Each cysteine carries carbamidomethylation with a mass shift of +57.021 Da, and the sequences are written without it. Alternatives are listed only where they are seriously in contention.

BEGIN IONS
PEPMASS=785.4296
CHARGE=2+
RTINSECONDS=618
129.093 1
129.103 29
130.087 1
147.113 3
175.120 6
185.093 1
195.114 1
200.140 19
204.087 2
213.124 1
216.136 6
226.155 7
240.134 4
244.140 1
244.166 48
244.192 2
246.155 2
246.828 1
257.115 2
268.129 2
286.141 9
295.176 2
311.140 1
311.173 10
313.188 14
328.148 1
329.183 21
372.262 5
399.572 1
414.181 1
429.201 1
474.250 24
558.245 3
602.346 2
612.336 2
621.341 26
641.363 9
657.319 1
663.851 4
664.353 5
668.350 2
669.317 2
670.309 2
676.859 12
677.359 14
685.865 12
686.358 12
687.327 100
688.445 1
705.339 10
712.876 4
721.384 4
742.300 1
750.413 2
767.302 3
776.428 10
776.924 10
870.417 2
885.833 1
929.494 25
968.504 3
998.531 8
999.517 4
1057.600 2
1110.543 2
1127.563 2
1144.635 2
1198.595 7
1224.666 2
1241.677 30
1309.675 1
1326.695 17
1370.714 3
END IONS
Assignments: 147.11 [y1 +K], 244.17 [y2 +P], 372.26 [y3 +K], 602.35 [y5 +TE], 929.49 [y8 +PTE], 1057.60 [y9 +K], 1241.68 [y11 +PS], 621.34 [y11 2+], 1370.71 [y12 +E], 685.87 [y12 2+], 200.14 [b2 +AK], 329.18 [b3 +E], 641.36 [b6 +PSK], 968.50 [b9 +PTE], 1198.60 [b11 +TE], 1326.70 [b12 +K], 663.85 [b12 2+], 129.10 [y1-H2O], 130.09 [y1-NH3], 226.16 [y2-H2O], 612.34 [y11-H2O 2+], 676.86 [y12-H2O 2+], 311.17 [b3-H2O], 721.38 [b7-NH3], 1309.68 [b12-NH3], 776.43 [parent-H2O 2+], 776.92 [parent-NH3 2+], 185.09 [int. PS], 216.14 [int. SK], 295.18 [int. PSK-H2O], 313.19 [int. PSK], 429.20 [int. PTET], 558.25 [int. PTETE], 664.35 [b12 2+ 13C], 677.36 [y12-H2O 2+ 13C]
Possible sequences: {"AKEPSKPTETEKPK": "99%"}
Calculated mass: 1568.8410 Da; Source protein: Neurofilament heavy polypeptide (Nefh, P19246); Protein positions: 997-1010; Organism: Mus musculus; Order not shown by the fragments: A1-K2, P4-S5, P7-E9, T10-E11

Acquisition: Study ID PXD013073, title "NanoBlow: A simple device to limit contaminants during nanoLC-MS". The sample originates from Mus musculus. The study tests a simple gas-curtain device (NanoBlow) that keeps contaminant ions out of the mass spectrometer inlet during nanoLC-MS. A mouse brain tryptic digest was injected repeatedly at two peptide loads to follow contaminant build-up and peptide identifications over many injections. The sample: material: brain tryptic digest; dose: 100 ng peptide injected. Digest: trypsin. Which instrument and fragmentation? Q Exactive and HCD.